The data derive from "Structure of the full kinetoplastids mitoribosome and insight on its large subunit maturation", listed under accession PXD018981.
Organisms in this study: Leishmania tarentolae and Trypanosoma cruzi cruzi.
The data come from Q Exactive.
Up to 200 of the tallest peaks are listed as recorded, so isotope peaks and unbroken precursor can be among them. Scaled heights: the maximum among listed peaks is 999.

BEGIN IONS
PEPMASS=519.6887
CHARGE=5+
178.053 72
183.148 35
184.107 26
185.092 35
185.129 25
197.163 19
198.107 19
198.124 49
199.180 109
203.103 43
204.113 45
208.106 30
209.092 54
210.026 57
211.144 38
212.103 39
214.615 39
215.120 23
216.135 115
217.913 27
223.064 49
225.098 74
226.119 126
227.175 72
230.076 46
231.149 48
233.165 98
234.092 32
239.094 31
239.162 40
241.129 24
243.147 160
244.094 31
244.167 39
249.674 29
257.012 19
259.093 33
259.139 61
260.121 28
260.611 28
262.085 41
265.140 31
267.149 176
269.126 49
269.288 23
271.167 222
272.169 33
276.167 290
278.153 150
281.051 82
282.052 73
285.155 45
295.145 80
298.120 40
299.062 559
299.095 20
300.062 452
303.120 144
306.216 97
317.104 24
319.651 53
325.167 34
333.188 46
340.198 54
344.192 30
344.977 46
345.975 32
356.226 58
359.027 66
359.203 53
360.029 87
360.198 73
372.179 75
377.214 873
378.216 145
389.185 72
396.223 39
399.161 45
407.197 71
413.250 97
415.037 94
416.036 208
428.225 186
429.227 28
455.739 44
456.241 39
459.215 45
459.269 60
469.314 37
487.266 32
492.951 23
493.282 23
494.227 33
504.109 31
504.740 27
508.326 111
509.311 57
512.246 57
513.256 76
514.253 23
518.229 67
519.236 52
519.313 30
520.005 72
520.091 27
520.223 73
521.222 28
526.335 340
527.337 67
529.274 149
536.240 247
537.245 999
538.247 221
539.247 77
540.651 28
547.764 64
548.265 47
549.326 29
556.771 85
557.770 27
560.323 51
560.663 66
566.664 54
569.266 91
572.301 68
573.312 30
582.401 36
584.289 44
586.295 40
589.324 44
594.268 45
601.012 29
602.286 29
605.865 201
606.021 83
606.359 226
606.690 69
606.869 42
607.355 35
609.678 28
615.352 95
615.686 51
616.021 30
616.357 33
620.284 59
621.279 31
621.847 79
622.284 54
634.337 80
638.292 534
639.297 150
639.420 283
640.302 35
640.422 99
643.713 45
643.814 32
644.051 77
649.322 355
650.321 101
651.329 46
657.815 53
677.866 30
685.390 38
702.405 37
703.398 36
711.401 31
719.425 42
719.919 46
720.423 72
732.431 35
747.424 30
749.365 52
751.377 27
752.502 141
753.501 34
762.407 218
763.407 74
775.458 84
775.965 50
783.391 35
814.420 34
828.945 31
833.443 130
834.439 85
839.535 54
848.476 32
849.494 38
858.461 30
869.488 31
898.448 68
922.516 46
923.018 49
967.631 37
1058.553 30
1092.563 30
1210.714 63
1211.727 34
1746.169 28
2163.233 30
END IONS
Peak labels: 276.17 (y(2) +TR); 377.21 (y(3) +T); 537.25 (y(4) +C[Carbamidomethyl]); 269.13 (y(4) 2+); 638.29 (y(5) +T); 319.65 (y(5) 2+); 751.38 (y(6) +I); 898.45 (y(7) +F); 285.16 (b(3) +GLN); 413.25 (b(4) +K); 526.34 (b(5) +L); 639.42 (b(6) +I); 752.50 (b(7) +L); 839.54 (b(8) +S); 967.63 (b(9) +K); 1210.71 (b(11) +QD); 605.87 (b(11) 2+); 775.46 (b(14) 2+ +PNK); 615.35 (b(16) 3+ +FF); 259.14 (y(2)-NH3); 359.20 (y(3)-H2O); 519.24 (y(4)-H2O); 260.12 (y(4)-H2O 2+); 260.61 (y(4)-NH3 2+); 620.28 (y(5)-H2O); 396.22 (b(4)-NH3); 198.12 (b(4)-H2O 2+); 508.33 (b(5)-H2O); 509.31 (b(5)-NH3); 702.41 (b(13)-H2O 2+); 184.11 (int(PN-CO)); 185.09 (int(TT-H2O)); 199.18 (int(LI-CO)); 203.10 (int(TT)); 212.10 (int(PN)); 216.14 (int(SK)); 227.18 (int(LI)); 234.09 (int(TC[Carbamidomethyl]-CO)); 243.15 (int(NK)); 244.09 (int(QD)); 262.09 (int(TC[Carbamidomethyl])); 267.15 (int(FF-CO)); 295.15 (int(FF)); 340.20 (int(PNK)); 344.19 (int(SKQ)); 356.23 (int(LNK)); 459.22 (int(SKQD)); 469.31 (int(LNKL)); 487.27 (int(PNKF)); 634.34 (int(PNKFF)); 747.42 (int(PNKFFI)); 378.22 (y(3) iso1); 527.34 (b(5) iso1); 538.25 (y(4) iso1); 539.25 (y(4) iso2); 606.36 (b(11) 2+ iso1); 606.87 (b(11) 2+ iso2); 615.69 (b(16) 3+ iso1); 616.02 (b(16) 3+ iso2); 616.36 (b(16) 3+ iso3); 621.28 (y(5)-H2O iso1); 639.30 (y(5) iso1); 640.30 (y(5) iso2); 640.42 (b(6) iso1); 753.50 (b(7) iso1); 775.97 (b(14) 2+ iso1); 1211.73 (b(11) iso1)
Candidate: GLNKLILSKQDPNKFFITC[Carbamidomethyl]TTR (near certain, 99%)
Mods: carbamidomethylation on C19
Calculated monoisotopic mass: 2593.4050 Da
Precursor error: +0.8 ppm
Matched intensity: 47%
Bonds covered: 15 of 21
Neutral mass: 2593.407 Da